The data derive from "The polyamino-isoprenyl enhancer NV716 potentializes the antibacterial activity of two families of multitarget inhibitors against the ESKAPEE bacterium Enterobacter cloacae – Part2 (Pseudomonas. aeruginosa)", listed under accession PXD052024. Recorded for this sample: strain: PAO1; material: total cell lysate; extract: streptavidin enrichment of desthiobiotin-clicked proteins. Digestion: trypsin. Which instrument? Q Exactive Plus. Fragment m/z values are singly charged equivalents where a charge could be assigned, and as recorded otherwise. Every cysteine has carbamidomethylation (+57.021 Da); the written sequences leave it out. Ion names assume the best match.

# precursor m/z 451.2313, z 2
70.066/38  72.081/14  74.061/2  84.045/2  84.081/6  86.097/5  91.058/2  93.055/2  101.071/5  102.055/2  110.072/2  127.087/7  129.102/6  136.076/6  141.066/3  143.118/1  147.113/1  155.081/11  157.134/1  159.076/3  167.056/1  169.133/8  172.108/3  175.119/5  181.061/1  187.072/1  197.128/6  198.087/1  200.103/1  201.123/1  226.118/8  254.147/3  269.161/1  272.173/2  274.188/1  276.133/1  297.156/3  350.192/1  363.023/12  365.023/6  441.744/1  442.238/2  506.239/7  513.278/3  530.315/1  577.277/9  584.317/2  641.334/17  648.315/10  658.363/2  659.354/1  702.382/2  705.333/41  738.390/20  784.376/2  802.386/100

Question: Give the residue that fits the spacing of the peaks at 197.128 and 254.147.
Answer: Spacing 57.019 -> glycine (G), residue mass 57.021.

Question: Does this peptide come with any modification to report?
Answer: Yes, it is modified: oxidation on M7.

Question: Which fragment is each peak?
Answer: P immonium (70.066) | V immonium (72.081) | PG-28 internal (127.087) | AS-18 internal (141.066) | PG internal (155.081) | AS internal (159.076) | a2 (169.133) | y1 (175.119) | b2 (197.128) | GAA internal (200.103) | PGA internal (226.118) | b3 (254.147) | y2 (272.173) | PGAA internal (297.156) | y4-64 (442.238) | y4 (506.239) | y5-64 (513.278) | y5 (577.277) | y6-64 (584.317) | y7-64 (641.334) | y6 (648.315) | y7 (705.333) | y8-64 (738.390) | y8-18 (784.376) | y8 (802.386)

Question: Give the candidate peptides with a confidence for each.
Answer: VPGAASM[Oxidation]PR, probability 99%

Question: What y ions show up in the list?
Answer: y1, y2, y4, y5, y6, y7 and y8.